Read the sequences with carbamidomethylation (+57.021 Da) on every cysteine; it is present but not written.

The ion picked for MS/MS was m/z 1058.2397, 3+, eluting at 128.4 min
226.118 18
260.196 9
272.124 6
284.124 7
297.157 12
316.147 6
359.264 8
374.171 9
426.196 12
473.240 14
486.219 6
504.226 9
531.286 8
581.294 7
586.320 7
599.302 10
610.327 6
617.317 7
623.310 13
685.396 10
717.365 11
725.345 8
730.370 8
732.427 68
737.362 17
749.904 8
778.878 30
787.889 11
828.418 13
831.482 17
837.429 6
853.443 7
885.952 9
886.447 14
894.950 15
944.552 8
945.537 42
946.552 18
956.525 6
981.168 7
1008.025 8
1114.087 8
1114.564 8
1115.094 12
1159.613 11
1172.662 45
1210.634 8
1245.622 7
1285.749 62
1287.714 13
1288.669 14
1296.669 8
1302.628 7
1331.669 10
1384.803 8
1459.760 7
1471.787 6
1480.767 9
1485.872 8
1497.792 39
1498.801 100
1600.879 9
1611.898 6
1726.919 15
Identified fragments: y2 +IK (260.20) | y3 +V (359.26) | y6 +PFE (732.43) | y7 +V (831.48) | y8 +N (945.54) | y10 +NL (1172.66) | y11 +I (1285.75) | y12 +V (1384.80) | y13 +T (1485.87) | y14 +D (1600.88) | b12 (1331.67) | b13++ +Q (730.37) | b16++ +IDT (894.95) | b6-NH3 (623.31) | b16-H2O++ (885.95) | b16-NH3++ (886.45) | internal-AEA (272.12) | internal-PQA (297.16) | internal-DTV (316.15) | internal-PFE (374.17) | internal-PQAE (426.20) | internal-VPFE (473.24) | internal-PFEVI (586.32)
Proposed peptide: TLPQAEALDKTYQIDTVINLNVPFEVIK
Confidence in the match: fairly high
Protein's organism: Cricetulus griseus | Measured neutral mass: 3171.697 Da | Order not shown by the fragments: T1-Y12, N19-L20, P23-E25, I27-K28
Likely interfering peptide: TSTVDLPIESQLLWQLDR, charge 2, m/z 1057.55; its peaks: b5 (504.23) | y4 (531.29) | y5 (717.37) | y12 (1497.79)

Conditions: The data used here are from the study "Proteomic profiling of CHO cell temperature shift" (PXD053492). In terms of species, the sample is from Cricetulus griseus. Experimental condition: strain: CHO-K1 (monoclonal antibody producing); material: cells; medium: SFM-II; treatment: temperature shift to 31 °C. Digested with trypsin. The spectra come from Orbitrap Eclipse, and fragmentation was by HCD.